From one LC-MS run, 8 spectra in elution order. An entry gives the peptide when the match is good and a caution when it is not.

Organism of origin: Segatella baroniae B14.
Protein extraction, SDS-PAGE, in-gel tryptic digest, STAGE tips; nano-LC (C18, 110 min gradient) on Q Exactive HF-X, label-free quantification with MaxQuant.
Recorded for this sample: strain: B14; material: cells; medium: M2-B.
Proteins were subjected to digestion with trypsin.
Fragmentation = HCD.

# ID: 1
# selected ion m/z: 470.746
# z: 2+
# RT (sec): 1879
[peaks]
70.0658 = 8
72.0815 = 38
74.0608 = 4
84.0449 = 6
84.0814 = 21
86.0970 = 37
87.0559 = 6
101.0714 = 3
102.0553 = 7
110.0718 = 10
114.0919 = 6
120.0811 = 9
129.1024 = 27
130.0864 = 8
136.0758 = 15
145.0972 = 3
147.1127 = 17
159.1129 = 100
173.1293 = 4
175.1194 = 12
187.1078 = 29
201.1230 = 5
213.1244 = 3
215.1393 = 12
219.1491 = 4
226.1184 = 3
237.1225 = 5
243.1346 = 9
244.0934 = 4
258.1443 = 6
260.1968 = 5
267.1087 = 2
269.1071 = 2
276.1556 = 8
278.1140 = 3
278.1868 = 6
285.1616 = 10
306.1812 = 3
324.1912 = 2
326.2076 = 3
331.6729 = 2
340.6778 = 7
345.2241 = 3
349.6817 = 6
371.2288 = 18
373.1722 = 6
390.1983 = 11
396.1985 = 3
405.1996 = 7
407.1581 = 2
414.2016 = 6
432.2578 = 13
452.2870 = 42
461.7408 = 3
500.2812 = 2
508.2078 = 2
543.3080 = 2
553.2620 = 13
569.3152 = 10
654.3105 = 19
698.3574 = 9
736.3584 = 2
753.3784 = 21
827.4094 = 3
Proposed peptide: LEEHSAVR
Confidence: fairly confident
Mods: none | Calculated monoisotopic mass: 939.4774 Da | Matched intensity: 33% | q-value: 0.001 | Precursor neutral mass: 939.477 Da | Termini: one end was not made by the enzyme | Residues the ladder does not order: A6-V7
Assignments:
72.0815: Imm-V
84.0449: Imm-E-H2O
86.0970: Imm-L/I
102.0553: Imm-E
110.0718: Imm-H
175.1194: y1
215.1393: a2
243.1346: b2
258.1443: internal SAV
276.1556: y5-H2O²⁺
285.1616: y5²⁺
340.6778: y6-H2O²⁺
345.2241: y3
349.6817: y6²⁺
405.1996: y7-H2O²⁺
414.2016: y7²⁺
432.2578: y4
461.7408: p-H2O²⁺
569.3152: y5
698.3574: y6
827.4094: y7
Another precursor seems to contribute: SVVTYNEK (2+, m/z 470.24): y1 147.1127, b2 187.1078, y3 390.1983, y4 553.2620, y5 654.3105, y6 753.3784

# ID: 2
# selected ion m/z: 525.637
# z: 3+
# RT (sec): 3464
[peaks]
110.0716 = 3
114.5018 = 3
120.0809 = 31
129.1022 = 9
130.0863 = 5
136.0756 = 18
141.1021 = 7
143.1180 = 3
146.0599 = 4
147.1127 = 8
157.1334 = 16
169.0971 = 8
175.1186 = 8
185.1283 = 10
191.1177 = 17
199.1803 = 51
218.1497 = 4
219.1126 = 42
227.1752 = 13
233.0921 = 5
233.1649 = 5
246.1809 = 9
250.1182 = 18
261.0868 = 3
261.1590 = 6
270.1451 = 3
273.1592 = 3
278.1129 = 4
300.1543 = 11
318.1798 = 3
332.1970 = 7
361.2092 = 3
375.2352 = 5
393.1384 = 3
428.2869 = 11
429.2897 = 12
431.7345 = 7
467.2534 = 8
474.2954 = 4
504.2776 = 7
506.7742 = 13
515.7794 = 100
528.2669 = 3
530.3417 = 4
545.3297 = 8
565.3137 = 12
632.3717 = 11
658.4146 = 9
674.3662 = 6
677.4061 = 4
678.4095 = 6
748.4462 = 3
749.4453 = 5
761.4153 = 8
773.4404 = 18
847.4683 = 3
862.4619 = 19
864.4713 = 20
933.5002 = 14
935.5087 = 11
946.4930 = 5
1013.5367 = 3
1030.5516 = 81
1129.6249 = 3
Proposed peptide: IIFAVPATEKETVR isolated at M+1
Confidence: confident
Mods: none | Calculated monoisotopic mass: 1572.8875 Da | Matched intensity: 64% | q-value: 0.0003 | Precursor neutral mass: 1573.889 Da (M+1 peak) | Residues the ladder does not order: F3-A4, T12-V13
Assignments:
120.0809: Imm-F
141.1021: internal PA-CO
169.0971: internal PA
175.1186: y1
191.1177: internal FA-CO
199.1803: a2
219.1126: internal FA
227.1752: b2
233.1649: internal IF-CO
261.1590: internal IF
270.1451: internal PAT
318.1798: internal FAV
332.1970: internal IFA
375.2352: y3
431.7345: y7²⁺
467.2534: y8²⁺
504.2776: y4
506.7742: y9-H2O²⁺
515.7794: y9²⁺
565.3137: y10²⁺
632.3717: y5
674.3662: y12²⁺
761.4153: y6
862.4619: y7
933.5002: y8
1030.5516: y9
1129.6249: y10

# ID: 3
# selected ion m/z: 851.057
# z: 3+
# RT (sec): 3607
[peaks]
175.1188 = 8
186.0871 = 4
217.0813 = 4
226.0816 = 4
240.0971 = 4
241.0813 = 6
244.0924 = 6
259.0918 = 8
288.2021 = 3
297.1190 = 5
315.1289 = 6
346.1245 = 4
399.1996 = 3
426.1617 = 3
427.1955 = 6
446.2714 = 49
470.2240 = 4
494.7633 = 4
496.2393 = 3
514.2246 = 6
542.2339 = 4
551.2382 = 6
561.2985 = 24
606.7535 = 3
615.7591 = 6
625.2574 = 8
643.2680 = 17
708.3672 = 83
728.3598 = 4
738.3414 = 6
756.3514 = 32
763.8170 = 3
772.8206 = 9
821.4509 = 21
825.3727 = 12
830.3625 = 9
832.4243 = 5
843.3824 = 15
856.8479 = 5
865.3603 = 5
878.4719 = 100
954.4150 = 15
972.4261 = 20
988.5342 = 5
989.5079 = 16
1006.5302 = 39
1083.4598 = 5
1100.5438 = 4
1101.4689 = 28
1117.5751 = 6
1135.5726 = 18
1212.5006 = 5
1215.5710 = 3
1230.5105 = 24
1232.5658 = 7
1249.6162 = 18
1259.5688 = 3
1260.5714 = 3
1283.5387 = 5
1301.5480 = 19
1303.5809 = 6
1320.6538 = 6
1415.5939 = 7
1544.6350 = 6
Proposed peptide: STTHSELSEEEANEQGIFDGTIR isolated at M+1
Confidence: confident
Mods: none | Calculated monoisotopic mass: 2549.1518 Da | Matched intensity: 92% | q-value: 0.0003 | Precursor neutral mass: 2550.149 Da (M+1 peak) | Residues the ladder does not order: S1-H4, G20-T21
Assignments:
175.1188: y1
186.0871: internal AN
217.0813: internal SE
226.0816: internal NE-H2O
241.0813: internal EE-H2O
244.0924: internal NE
259.0918: internal EE
288.2021: y2
297.1190: internal EAN-H2O
315.1289: internal EAN
346.1245: internal SEE
399.1996: a4
427.1955: b4
446.2714: y4
494.7633: y9-H2O²⁺
514.2246: b5
542.2339: b10-H2O²⁺
551.2382: b10²⁺
561.2985: y5
606.7535: b11-H2O²⁺
615.7591: b11²⁺
625.2574: b6-H2O
643.2680: b6
708.3672: y6
728.3598: a7
738.3414: b7-H2O
756.3514: b7
763.8170: b14-H2O²⁺
772.8206: b14²⁺
821.4509: y7
825.3727: b8-H2O
843.3824: b8
856.8479: b16-NH3²⁺
865.3603: b16²⁺
878.4719: y8
954.4150: b9-H2O
972.4261: b9
989.5079: y9-NH3
1006.5302: y9
1083.4598: b10-H2O
1101.4689: b10
1135.5726: y10
1212.5006: b11-H2O
1230.5105: b11
1249.6162: y11
1283.5387: b12-H2O
1301.5480: b12
1320.6538: y12
1415.5939: b13
1544.6350: b14

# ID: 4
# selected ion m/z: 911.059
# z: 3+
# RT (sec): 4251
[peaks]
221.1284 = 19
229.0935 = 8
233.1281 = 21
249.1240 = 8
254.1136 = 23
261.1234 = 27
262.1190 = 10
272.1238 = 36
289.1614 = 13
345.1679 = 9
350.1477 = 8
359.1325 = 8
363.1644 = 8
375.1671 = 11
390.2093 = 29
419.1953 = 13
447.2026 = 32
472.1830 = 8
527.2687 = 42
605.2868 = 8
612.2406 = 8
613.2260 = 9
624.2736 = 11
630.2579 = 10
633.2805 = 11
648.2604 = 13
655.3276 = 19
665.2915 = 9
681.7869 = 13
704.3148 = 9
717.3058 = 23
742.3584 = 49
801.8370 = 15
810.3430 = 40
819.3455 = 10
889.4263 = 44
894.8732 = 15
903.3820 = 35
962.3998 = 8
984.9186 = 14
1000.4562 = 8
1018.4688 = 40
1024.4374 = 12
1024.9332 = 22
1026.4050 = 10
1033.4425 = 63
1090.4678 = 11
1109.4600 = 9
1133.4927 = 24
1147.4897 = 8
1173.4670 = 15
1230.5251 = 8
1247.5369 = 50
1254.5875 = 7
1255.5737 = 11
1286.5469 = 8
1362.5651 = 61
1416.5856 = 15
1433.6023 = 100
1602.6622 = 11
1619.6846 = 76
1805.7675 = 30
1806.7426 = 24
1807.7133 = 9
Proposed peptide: STTFNNPYWWADNDEFSQHTNR isolated at M+1
Confidence: confident
Mods: none | Calculated monoisotopic mass: 2729.1531 Da | Matched intensity: 86% | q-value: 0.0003 | Precursor neutral mass: 2730.155 Da (M+1 peak) | Residues the ladder does not order: S1-F4, N21-R22
Assignments:
221.1284: internal TF-CO
229.0935: internal NN
233.1281: internal PY-CO
249.1240: internal TF
261.1234: internal PY
262.1190: internal FN
272.1238: b3-H2O
289.1614: y2
350.1477: internal YW
363.1644: internal TFN
375.1671: internal NPY
390.2093: y3
419.1953: b4-H2O
447.2026: internal PYW
527.2687: y4
624.2736: y10²⁺
633.2805: internal PYWW
648.2604: b6-NH3
655.3276: y5
665.2915: b6
681.7869: y11²⁺
704.3148: internal PYWWA
717.3058: y12²⁺
742.3584: y6
801.8370: y13-NH3²⁺
810.3430: y13²⁺
819.3455: internal PYWWAD
889.4263: y7
894.8732: y14-NH3²⁺
903.3820: y14²⁺
984.9186: y15²⁺
1000.4562: y8-H2O
1018.4688: y8
1024.4374: y16-H2O²⁺
1024.9332: y16-NH3²⁺
1033.4425: y16²⁺
1090.4678: y17²⁺
1133.4927: y9
1147.4897: y18²⁺
1247.5369: y10
1362.5651: y11
1416.5856: y12-NH3
1433.6023: y12
1602.6622: y13-NH3
1619.6846: y13
1805.7675: y14

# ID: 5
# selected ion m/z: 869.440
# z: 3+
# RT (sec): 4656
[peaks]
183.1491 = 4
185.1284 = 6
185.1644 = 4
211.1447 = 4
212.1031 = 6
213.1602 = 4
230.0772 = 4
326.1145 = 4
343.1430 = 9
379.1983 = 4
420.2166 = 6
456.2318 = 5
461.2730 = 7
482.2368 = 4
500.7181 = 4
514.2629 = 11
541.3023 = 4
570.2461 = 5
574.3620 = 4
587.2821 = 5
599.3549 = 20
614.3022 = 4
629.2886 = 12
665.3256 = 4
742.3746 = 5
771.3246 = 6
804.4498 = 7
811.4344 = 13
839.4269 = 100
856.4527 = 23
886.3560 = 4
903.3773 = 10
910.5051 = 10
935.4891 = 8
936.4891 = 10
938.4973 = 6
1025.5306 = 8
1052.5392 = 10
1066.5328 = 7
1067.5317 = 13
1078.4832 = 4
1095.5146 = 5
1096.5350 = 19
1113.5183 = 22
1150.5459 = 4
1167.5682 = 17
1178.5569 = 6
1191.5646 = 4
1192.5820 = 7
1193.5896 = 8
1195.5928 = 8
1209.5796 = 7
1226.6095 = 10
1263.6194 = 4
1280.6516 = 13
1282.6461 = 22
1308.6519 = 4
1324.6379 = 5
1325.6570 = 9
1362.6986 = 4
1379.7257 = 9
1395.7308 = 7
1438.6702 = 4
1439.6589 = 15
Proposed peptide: DLWIQTVRGN(+0.98)LVGKYYTFDMGK isolated at M+1
Confidence: doubtful
Next best: LASFHHNMIAHTSNRAPRFNGAR isolated at M+1 - doubtful; DLWIQ(+0.98)TVRGNLVGKYYTFDMGK isolated at M+1 - doubtful
Precursor neutral mass: 2605.298 Da (M+1 peak)
Assignments under the best match:
839.4269: b7-NH3
856.4527: b7
1052.5392: b9-NH3
1167.5682: b10-NH3
1191.5646: y10-H2O
1192.5820: b20-H2O²⁺
1209.5796: y10
1280.6516: b11-NH3
1308.6519: y11
1379.7257: b12-NH3

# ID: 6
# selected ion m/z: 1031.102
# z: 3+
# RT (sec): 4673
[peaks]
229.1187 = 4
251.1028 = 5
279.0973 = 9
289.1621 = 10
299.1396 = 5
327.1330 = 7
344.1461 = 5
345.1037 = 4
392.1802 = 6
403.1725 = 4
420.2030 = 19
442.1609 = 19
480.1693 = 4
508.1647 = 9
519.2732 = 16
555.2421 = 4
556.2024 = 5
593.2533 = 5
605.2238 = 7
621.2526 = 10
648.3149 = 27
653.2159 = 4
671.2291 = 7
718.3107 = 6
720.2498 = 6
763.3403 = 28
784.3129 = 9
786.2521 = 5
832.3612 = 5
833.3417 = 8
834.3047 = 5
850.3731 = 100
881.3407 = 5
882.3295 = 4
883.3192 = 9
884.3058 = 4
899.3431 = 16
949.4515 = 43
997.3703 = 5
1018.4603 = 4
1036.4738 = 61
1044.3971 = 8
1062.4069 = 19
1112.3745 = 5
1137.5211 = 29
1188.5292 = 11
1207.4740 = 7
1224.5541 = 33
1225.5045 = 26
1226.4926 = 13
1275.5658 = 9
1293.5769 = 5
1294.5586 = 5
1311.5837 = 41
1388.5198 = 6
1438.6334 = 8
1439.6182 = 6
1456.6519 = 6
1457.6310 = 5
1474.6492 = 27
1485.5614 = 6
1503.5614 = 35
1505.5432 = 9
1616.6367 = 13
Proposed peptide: IDDGGYYDYYYDIYSSTSVSDEVMNR isolated at M+1
Confidence: confident
Mods: none | Calculated monoisotopic mass: 3089.2760 Da | Matched intensity: 74% | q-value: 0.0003 | Precursor neutral mass: 3090.284 Da (M+1 peak) | Residues the ladder does not order: I1-D2, G4-Y6, Y10-D12, S18-V19, N25-R26
Assignments:
229.1187: b2
251.1028: internal YS
279.0973: internal YD
289.1621: y2
299.1396: internal YY-CO
327.1330: internal YY
344.1461: b3
345.1037: internal DDGG
392.1802: internal YDI
403.1725: y3-NH3
420.2030: y3
442.1609: internal YYD
519.2732: y4
555.2421: internal YYDI
593.2533: a6
605.2238: internal YYDY
621.2526: b6
648.3149: y5
763.3403: y6
784.3129: b7
832.3612: y7-H2O
833.3417: y7-NH3
850.3731: y7
881.3407: b8-H2O
899.3431: b8
1018.4603: y9-H2O
1036.4738: y9
1044.3971: b9-H2O
1062.4069: b9
1137.5211: y10
1224.5541: y11
1293.5769: y12-H2O
1294.5586: y12-NH3
1311.5837: y12
1456.6519: y13-H2O
1457.6310: y13-NH3
1474.6492: y13
1485.5614: b12-H2O
1503.5614: b12
1616.6367: b13

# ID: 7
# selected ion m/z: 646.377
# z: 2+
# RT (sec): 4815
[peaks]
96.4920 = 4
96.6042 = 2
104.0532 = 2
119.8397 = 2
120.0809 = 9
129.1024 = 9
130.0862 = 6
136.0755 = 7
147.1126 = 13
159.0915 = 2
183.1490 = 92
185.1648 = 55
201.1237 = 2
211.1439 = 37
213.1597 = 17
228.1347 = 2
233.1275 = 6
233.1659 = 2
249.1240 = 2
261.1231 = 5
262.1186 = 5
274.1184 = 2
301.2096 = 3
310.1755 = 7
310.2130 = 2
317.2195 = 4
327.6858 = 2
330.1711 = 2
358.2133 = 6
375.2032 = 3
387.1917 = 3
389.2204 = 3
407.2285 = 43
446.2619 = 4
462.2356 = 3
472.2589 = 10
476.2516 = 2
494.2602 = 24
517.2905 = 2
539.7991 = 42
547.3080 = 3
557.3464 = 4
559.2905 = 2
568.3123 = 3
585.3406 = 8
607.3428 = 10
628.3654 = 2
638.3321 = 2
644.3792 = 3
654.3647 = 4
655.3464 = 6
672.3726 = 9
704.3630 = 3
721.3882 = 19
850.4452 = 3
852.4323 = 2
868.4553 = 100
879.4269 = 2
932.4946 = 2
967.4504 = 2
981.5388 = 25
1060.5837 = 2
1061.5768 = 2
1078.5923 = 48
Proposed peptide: VLPIFNLSPYK isolated at M+1
Confidence: confident
Mods: none | Calculated monoisotopic mass: 1289.7384 Da | Matched intensity: 88% | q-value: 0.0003 | Precursor neutral mass: 1290.739 Da (M+1 peak) | Residues the ladder does not order: V1-L2
Assignments:
120.0809: Imm-F
129.1024: y1-H2O
130.0862: y1-NH3
136.0755: Imm-Y
147.1126: y1
183.1490: internal LP-CO
185.1648: a2
201.1237: internal LS
211.1439: internal LP
213.1597: b2
228.1347: internal NL
233.1275: internal PY-CO
261.1231: internal PY
262.1186: internal FN
310.1755: y2
310.2130: b3
358.2133: internal PIF
375.2032: internal IFN
389.2204: y3-H2O
407.2285: y3
462.2356: internal FNLS
476.2516: y4-H2O
494.2602: y4
539.7991: y9²⁺
585.3406: internal PIFNL
607.3428: y5
672.3726: internal PIFNLS
704.3630: y6-NH3
721.3882: y6
850.4452: y7-H2O
868.4553: y7
981.5388: y8
1060.5837: y9-H2O
1078.5923: y9

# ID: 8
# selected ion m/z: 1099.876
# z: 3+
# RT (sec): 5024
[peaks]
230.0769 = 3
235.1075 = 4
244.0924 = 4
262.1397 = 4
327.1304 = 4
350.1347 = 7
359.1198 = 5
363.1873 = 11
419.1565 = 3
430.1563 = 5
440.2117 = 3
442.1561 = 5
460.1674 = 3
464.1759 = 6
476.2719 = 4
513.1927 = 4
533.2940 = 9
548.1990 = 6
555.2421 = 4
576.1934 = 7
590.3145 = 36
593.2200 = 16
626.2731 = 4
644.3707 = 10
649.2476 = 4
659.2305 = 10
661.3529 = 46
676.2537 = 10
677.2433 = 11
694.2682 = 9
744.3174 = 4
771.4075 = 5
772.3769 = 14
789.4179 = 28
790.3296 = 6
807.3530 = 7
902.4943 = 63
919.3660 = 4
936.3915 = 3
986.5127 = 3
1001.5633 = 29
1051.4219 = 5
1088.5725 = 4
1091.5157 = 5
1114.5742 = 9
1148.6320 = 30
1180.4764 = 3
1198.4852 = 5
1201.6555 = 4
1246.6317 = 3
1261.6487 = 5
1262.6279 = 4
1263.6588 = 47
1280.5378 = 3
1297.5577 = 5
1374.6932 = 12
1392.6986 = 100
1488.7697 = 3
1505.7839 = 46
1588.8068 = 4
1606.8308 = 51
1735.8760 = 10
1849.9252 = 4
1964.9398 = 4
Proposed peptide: ELQHGPIEALITADEETGMFGANDLPTGELK isolated at M+1
Confidence: leaning
Precursor neutral mass: 3296.606 Da (M+1 peak)
Assignments:
644.3707: y6
986.5127: y9
1088.5725: b10
1114.5742: y11
1201.6555: b11
1261.6487: y12
1374.6932: y13-H2O
1392.6986: y13
1488.7697: b14